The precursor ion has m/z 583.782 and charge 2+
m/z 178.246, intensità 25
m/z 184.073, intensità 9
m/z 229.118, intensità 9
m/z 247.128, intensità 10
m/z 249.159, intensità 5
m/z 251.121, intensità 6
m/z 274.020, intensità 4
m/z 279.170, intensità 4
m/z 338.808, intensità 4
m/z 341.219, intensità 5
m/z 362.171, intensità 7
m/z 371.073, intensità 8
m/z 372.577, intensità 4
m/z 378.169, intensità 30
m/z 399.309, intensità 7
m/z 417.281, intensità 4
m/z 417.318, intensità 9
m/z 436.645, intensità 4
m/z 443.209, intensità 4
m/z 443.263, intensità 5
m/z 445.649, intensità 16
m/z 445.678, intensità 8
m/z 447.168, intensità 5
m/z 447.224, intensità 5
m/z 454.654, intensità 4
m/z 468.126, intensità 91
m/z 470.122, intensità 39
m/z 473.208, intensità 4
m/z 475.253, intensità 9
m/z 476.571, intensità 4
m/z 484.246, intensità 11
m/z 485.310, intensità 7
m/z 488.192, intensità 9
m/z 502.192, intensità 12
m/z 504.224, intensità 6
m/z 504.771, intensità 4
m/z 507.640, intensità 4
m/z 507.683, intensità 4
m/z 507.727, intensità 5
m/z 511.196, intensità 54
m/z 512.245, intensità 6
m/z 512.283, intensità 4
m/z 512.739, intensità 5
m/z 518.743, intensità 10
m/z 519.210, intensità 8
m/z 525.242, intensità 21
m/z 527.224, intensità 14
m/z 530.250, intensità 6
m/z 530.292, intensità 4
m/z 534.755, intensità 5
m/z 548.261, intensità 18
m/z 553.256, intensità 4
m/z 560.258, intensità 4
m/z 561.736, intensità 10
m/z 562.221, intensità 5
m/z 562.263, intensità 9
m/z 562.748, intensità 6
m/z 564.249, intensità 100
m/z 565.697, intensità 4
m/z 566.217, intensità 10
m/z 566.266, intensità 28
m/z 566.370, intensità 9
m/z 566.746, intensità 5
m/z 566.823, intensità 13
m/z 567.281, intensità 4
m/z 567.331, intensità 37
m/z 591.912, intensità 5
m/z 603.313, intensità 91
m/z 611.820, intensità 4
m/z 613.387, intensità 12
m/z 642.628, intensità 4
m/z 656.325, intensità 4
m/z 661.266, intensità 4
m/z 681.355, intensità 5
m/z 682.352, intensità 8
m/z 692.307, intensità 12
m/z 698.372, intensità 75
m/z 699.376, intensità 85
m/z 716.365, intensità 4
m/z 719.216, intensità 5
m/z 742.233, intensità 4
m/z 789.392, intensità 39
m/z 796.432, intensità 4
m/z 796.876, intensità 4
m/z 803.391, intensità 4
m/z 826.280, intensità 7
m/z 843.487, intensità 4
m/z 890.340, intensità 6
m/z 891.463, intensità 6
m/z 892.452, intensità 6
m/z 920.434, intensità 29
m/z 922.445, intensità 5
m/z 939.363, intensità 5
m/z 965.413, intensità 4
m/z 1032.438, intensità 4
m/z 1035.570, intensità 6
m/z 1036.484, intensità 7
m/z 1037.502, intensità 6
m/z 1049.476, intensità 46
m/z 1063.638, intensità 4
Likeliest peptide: VFDLQWMEV (secure, 99%)
PTMs: none | Formula: C55H79N11O15S | Calculated mass: 1165.5478 Da | Bond coverage: 6 of 8 | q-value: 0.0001 | From protein: Girdin (CCDC88A, Q3V6T2) | Location: 170-178 | Species: Homo sapiens | Precursor neutral mass: 1165.549 Da
Marked peaks:
m/z 247.128: y(2)
m/z 378.169: y(3)
m/z 564.249: y(4)
m/z 692.307: y(5)
m/z 362.171: b(3)
m/z 475.253: b(4)
m/z 603.313: b(5)
m/z 789.392: b(6)
m/z 920.434: b(7)
m/z 1049.476: b(8)
m/z 229.118: y(2)-H2O
m/z 447.168: internal WME

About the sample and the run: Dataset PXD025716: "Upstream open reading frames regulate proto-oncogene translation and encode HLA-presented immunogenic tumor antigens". The sample comes from Homo sapiens. Experimental condition: material: CD34-enriched hematopoietic progenitor cells from mobilized blood; clinical group: benign (no hematological malignancy); extract: HLA class I peptides (W6/32 immunoaffinity); method: nano-LC-MS/MS, Orbitrap Fusion Lumos, CID, positive. The spectra come from peptides that were not subjected to protease digestion. Dissociation method: CID.